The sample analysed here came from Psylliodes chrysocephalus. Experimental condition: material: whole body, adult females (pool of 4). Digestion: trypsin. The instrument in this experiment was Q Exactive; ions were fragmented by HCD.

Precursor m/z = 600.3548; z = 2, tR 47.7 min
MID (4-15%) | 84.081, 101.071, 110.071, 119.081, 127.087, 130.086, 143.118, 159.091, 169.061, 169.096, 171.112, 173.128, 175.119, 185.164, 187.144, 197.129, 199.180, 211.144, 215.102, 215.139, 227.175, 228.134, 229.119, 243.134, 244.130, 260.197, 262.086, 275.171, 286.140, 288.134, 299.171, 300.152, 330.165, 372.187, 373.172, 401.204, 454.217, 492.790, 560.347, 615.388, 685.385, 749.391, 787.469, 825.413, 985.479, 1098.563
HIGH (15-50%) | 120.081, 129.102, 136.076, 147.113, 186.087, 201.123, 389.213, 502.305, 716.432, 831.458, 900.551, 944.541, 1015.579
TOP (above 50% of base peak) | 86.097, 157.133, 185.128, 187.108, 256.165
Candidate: ALAIDTIINQK [secure, 99%]
Mods: none; Molecular formula: C53H94N14O17; Calculated monoisotopic mass: 1198.6921 Da; Share of listed intensity explained: 58%; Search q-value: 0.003; Protein's organism: Psylliodes chrysocephalus
Peak labels:
- a2, 157.133
- b2, 185.128
- imm. L/I, 86.097
- b3, 256.165
- y7, 831.458
- y3, 389.213
- y1-H2O, 129.102
- y1, 147.113
- y9, 1015.579
- int ID-CO, 201.123
- y8, 944.541
- y6, 716.432
- int TI-CO, 187.144
- int TI, 215.139
- int II-CO, 199.180
- y1-NH3, 130.086
- imm. K-NH3, 84.081
- int ID, 229.119
- int IN, 228.134
- y3-NH3, 372.187
- imm. Q, 101.071
- int II, 227.175
- y2, 275.171
- int IDT, 330.165
- y5, 615.388
- int AIDT, 401.204
- int TI-H2O, 197.129